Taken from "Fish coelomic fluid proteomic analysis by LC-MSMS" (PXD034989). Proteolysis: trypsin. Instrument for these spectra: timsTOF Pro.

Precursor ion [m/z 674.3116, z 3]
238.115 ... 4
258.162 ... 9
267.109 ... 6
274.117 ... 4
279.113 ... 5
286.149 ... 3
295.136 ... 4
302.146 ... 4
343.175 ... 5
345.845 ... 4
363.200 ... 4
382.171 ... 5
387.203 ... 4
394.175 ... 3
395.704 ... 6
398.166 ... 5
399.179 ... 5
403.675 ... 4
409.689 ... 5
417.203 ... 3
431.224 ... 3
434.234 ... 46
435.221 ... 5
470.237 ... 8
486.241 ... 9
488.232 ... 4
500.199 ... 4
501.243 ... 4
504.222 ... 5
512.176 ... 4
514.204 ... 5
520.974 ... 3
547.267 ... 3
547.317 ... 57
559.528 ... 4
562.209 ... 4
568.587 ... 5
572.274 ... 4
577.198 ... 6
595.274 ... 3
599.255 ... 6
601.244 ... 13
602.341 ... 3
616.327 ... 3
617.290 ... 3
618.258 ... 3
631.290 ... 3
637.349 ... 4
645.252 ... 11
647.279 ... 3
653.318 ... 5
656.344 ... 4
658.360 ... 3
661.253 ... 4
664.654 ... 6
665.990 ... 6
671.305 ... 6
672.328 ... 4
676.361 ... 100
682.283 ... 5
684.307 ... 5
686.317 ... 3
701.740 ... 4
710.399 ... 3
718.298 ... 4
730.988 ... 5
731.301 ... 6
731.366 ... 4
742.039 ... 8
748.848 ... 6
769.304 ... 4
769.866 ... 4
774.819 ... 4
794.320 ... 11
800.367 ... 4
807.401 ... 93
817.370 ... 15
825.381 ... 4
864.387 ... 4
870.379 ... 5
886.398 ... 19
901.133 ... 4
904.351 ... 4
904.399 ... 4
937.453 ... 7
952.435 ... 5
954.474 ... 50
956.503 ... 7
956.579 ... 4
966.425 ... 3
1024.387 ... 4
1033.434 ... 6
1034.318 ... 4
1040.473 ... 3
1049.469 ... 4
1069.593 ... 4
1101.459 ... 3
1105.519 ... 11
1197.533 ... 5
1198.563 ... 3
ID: WVTTEAESYFMEIATSR
Est. probability: 0.99
Other candidates: none close
Chemical formula: C90H133N21O30S
Error: -5.8 ppm
Matched intensity: 52%
Bond coverage: 10 of 16
Precursor neutral mass: 2019.913 Da
Stretches of unproven order: W1-T3, T4-E5, A6-E7, T15-R17
Fragment ions:
- 676.361: y6
- 807.401: y7
- 547.317: y5
- 954.474: y8
- 434.234: y4
- 886.398: b8-H2O
- 817.370: b7
- 258.162: a2
- 470.237: b4-H2O
- 937.453: y8-NH3
- 279.113: internal-FM
- 387.203: b3
- 1049.469: b9-H2O
- 363.200: y3
- 904.399: b8
- 658.360: y6-H2O
- 617.290: b5
- 417.203: y4-NH3